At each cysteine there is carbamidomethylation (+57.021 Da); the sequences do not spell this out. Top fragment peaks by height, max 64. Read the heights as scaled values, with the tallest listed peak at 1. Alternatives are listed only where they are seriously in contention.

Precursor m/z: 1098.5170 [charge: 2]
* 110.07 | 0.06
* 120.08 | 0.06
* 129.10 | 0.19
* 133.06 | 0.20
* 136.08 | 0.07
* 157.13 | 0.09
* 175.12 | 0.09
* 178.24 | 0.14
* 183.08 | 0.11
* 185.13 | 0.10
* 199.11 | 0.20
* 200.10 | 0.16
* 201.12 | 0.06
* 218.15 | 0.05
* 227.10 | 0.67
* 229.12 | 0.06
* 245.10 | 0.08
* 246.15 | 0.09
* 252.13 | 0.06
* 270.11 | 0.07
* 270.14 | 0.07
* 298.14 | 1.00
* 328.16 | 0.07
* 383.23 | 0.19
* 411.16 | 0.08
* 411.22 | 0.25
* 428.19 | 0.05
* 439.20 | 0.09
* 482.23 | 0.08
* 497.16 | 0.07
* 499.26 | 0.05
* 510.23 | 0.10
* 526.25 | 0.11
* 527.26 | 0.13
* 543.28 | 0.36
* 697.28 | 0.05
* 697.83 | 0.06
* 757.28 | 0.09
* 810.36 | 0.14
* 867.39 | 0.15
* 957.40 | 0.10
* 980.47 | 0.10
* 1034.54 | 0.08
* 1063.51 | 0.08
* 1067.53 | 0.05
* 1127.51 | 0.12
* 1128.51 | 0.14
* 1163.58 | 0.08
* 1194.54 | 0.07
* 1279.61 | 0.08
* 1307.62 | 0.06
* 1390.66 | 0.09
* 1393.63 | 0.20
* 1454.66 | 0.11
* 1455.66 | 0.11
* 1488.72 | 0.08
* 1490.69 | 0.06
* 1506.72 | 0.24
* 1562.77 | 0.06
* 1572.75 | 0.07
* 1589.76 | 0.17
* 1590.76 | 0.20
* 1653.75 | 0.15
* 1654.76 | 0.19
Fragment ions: 133.06: y1 +N | 246.15: y2 +L | 543.28: y5 +PEA | 200.10: b2 +AQ | 428.19: b5 +GGN | 527.26: b6 +V | 1034.54: b11 | 1163.58: b12 +E | 1393.63: b14 +DD | 1506.72: b15 +L | 1653.75: b16 +M[+15.9949] | 229.12: y2-NH3 | 526.25: y5-NH3 | 183.08: b2-NH3 | 411.16: b5-NH3 | 510.23: b6-NH3 | 1488.72: b15-H2O | 1589.76: b16-CH4SO | 867.39: b17-NH3^2+ | 499.26: a6 | 298.14: internal PEA | 328.16: internal GGNV | 411.22: internal PEAL | 497.16: internal HEDD | 110.07: imm(H) | 1590.76: b16-CH4SO isotope | 1654.76: b16 isotope
First choice: AQGGNVGLSLHEDDLM[+15.9949]PEALN
Confidence: 99%
Modified residues: oxidation on M16; Formula: C91H146N26O35S; Monoisotopic mass: 2195.0165 Da; Explained intensity: 53%; Protein's organism: Prevotella intermedia; Neutral mass: 2195.019 Da

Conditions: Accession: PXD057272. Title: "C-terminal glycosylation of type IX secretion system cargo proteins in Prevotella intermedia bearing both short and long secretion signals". Sample origin: Prevotella intermedia ATCC 25611 = DSM 20706. Conditions of this sample: strain: ATCC 25611; medium: brain-heart infusion and tryptic soy broth with hemin, vitamin K and cysteine; time: 24 h growth. Protease: trypsin. Spectra were acquired on Orbitrap Fusion Lumos.